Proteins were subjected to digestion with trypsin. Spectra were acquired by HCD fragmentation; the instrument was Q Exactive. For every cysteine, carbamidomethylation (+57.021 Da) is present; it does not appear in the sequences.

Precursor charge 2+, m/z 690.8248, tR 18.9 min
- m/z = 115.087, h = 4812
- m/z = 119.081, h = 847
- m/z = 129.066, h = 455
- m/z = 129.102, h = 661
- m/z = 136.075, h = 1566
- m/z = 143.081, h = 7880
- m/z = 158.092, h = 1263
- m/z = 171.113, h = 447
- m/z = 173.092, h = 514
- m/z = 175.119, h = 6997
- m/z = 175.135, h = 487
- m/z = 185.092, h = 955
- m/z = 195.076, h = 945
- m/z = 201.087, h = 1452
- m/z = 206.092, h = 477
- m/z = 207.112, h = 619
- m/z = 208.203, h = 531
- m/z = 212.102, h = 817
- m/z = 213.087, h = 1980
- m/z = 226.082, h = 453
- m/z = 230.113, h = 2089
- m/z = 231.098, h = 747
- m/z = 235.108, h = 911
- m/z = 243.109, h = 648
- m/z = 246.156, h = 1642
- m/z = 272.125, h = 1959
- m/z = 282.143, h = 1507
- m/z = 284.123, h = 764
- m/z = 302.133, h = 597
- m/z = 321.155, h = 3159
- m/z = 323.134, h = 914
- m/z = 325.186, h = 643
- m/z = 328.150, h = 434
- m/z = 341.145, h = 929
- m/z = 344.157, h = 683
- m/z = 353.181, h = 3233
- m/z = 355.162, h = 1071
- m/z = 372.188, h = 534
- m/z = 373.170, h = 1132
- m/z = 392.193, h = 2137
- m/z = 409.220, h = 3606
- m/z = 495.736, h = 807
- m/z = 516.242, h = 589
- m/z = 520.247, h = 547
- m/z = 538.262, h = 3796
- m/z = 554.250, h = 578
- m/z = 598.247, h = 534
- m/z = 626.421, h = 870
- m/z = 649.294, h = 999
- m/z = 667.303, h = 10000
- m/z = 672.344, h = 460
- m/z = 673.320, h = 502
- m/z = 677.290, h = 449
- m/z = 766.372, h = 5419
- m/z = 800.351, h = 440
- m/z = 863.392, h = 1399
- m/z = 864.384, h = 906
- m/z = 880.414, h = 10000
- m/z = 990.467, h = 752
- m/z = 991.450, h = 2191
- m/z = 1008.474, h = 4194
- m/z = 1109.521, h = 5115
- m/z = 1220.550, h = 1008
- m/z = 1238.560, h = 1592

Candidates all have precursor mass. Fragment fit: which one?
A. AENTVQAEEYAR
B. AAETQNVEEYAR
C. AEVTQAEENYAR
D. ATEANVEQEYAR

B, sequence AAETQNVEEYAR. In terms of matched b and y ions, the counts are 6 for A, 13 for B, 4 for C and 8 for D.

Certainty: confident, 99%
Peak annotations:
175.119: y1+ +R
246.156: y2+ +A
409.220: y3+ +Y
538.262: y4+ +E
667.303: y5+ +E
766.372: y6+ +V
880.414: y7+ +N
1008.474: y8+ +Q
1109.521: y9+ +T
1238.560: y10+ +E
143.081: b2+ +AA
272.125: b3+ +E
373.170: b4+ +T
158.092: y1-NH3+
392.193: y3-NH3+
520.247: y4-H2O+
649.294: y5-H2O+
863.392: y7-NH3+
990.467: y8-H2O+
991.450: y8-NH3+
495.736: y8-H2O++
1220.550: y10-H2O+
355.162: b4-H2O+
598.247: b6-NH3+
115.087: a2+
173.092: AE-CO internal
201.087: AE internal
207.112: YA-CO internal
212.102: TQ-H2O internal
213.087: ET-H2O internal
230.113: TQ internal
231.098: ET internal
235.108: YA internal
243.109: QN internal
284.123: AET-H2O internal
302.133: AET internal
344.157: TQN internal
136.075: Imm-Y